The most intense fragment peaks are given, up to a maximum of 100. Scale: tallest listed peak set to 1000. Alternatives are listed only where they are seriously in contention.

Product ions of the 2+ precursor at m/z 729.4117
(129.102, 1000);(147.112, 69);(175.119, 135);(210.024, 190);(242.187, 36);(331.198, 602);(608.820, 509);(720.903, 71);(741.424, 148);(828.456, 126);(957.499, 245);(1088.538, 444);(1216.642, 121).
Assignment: KLKMESPIGELGR
ID confidence: 0.50
Other possibilities: KLKMESPLGELGR [0.50]
Matched peaks (first sequence):
- 175.119: y1
- 242.187: b2
- 608.820: y11²⁺
- 720.903: prec-NH3²⁺
- 741.424: y7
- 828.456: y8
- 957.499: y9
- 1088.538: y10
- 1216.642: y11

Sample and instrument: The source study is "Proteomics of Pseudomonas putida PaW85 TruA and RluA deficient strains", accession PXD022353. The sample derives from Pseudomonas putida KT2440. The sample: strain: PaW85 (KT2440 isogenic); material: whole cells; genotype: truA deletion; medium: M9 glucose + casamino acids; time: mid-log phase. Proteins were subjected to digestion with trypsin. Measurements were performed with LTQ Orbitrap XL as the instrument.